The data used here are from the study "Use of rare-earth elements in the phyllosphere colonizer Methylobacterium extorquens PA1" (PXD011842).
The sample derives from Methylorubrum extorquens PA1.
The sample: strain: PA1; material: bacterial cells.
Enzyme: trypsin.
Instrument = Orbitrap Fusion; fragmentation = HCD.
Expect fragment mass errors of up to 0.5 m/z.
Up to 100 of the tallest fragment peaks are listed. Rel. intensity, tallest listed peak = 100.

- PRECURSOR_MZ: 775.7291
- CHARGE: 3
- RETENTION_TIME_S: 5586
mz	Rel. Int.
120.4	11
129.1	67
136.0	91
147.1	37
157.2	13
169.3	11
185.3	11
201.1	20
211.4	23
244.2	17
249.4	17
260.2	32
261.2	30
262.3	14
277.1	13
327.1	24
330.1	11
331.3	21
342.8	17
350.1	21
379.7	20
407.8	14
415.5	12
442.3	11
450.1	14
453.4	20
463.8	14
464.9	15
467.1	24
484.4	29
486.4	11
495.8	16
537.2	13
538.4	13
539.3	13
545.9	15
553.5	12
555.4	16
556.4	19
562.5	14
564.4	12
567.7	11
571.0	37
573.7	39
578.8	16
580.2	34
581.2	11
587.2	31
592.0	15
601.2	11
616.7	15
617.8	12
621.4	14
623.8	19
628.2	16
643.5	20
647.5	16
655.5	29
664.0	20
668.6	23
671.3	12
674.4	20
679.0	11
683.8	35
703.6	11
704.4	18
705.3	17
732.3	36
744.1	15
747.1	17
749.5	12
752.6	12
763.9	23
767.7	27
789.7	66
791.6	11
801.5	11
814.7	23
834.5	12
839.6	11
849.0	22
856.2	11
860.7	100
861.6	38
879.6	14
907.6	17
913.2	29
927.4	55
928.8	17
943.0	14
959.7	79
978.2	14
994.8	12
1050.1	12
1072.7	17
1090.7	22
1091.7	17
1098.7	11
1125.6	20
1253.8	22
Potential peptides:
1. MKPEQEAIYYLVADDVEALK (99%)
Chemical formula: C105H165N23O34S
Explained intensity: 34%
Bonds covered: 12 of 19
Species: Methylorubrum extorquens
Order not shown by the fragments: K2-E4, Q5-A7, D15-E17, A18-L19
Assignments:
ion	m/z
y8	860.7
imm. Y	136.0
y9	959.7
y7	789.7
b8	927.4
y8 M+1	861.6
y1	147.1
y19+++	732.3
b11++	683.8
y2 or b2	260.2
b9	1090.7
b10	1253.8
y3	331.3
y6	674.4
b9 M+1	1091.7
y10	1072.7
b9++	545.9
b7++	407.8
y10++	537.2
b4	486.4